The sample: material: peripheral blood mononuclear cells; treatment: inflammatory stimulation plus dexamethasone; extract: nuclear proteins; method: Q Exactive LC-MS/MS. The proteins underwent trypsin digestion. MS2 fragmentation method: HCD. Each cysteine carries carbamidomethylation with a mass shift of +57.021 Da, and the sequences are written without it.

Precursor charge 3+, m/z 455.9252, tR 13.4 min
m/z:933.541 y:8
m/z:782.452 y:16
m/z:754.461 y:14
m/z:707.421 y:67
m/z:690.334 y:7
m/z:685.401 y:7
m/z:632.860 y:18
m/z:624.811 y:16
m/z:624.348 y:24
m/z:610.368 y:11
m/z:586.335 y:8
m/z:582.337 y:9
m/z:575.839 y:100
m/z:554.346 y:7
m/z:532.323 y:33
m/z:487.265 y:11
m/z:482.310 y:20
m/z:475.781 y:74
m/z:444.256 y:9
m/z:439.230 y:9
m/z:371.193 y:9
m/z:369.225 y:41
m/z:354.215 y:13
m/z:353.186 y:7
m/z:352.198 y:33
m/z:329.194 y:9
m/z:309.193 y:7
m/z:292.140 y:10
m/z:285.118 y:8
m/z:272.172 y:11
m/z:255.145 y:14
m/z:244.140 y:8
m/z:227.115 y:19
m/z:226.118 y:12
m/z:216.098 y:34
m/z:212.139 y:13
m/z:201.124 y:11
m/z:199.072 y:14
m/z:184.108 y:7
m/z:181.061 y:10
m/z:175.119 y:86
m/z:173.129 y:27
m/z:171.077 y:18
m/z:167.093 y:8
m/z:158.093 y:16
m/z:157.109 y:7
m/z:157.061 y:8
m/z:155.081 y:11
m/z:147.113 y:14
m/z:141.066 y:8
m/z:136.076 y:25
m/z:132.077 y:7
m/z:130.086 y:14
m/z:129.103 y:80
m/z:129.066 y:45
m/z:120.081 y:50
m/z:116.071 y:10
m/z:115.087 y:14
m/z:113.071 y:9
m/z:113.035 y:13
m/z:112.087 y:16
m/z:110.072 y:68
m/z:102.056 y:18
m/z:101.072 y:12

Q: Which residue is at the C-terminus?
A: Arginine (R).

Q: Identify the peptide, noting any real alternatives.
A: TNSLSRPGALPPR, firm, 99%

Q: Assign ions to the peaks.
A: internal GA-CO = 101.072, imm(R-NH3) = 112.087, internal GA = 129.066, internal PG = 155.081, y1-H2O = 157.109, y1-NH3 = 158.093, internal SL-CO = 173.129, y1 = 175.119, b2-NH3 = 199.072, internal SL = 201.124, b2 = 216.098, internal PGA = 226.118, internal SR = 244.140, y2-NH3 = 255.145, y2 = 272.172, b3-H2O = 285.118, y3-NH3 = 352.198, y7++ = 354.215, y3 = 369.225, internal SLSR = 444.256, y9++ = 475.781, y4 = 482.310, y10++ = 532.323, y11++ = 575.839, y6 = 610.368, y12-NH3++ = 624.348, y12++ = 632.860, y7 = 707.421